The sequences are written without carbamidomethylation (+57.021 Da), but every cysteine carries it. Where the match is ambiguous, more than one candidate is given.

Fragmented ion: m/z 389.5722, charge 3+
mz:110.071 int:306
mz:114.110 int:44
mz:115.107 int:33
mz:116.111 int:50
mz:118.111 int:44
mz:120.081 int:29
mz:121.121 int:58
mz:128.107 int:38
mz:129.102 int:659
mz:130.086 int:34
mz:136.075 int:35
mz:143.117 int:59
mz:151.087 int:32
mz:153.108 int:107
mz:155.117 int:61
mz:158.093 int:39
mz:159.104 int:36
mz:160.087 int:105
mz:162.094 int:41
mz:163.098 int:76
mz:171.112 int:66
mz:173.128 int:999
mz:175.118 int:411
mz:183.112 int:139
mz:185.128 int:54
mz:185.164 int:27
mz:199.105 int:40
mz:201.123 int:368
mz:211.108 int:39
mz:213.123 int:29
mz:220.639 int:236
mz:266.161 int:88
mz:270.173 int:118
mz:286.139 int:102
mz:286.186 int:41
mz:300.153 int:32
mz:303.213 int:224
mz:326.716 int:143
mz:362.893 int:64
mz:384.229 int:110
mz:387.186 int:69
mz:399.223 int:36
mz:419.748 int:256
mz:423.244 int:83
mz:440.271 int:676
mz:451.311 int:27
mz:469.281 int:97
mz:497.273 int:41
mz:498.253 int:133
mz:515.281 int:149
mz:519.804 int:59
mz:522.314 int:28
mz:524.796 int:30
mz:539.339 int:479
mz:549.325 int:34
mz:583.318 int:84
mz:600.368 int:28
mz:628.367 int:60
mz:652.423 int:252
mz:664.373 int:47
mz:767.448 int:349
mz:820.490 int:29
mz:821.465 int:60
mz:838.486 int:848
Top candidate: KTVADIVHKR - 99%
Modifications: none | Chemical formula: C51H91N17O14 | Calculated monoisotopic mass: 1165.6931 Da | Precursor error: +1.4 ppm | Bond coverage: 9 of 9 | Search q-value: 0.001 | Neutral mass: 1165.695 Da | Order not fixed by the main ion series: none
Peaks accounted for:
173.13,int(TV-CO)
838.49,y7
440.27,y3
539.34,y4
175.12,y1
201.12,int(TV)
767.45,y6
110.07,H immonium
419.75,y7^2+
652.42,y5
220.64,y3^2+
303.21,y2
515.28,b5
326.72,y5^2+
183.11,int(TV-H2O)
498.25,b5-NH3
270.17,y4^2+
384.23,y6^2+
286.14,int(VAD)
469.28,y8^2+
266.16,int(HK)
423.24,y3-NH3
387.19,int(TVAD)
171.11,int(VA)
821.47,y7-NH3
628.37,b6
519.80,y9^2+
143.12,int(VA-CO)
497.27,b5-H2O
286.19,y2-NH3
158.09,y1-NH3
399.22,int(VADI)
300.15,int(ADI)
213.12,b2-NH3
600.37,a6
522.31,y4-NH3

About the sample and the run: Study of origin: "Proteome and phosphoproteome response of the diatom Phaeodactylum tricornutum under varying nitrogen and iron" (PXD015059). Experimental condition: organism: Phaeodactylum tricornutum; material: cells. The protease here was trypsin. The peptides were measured on LTQ Orbitrap Velos.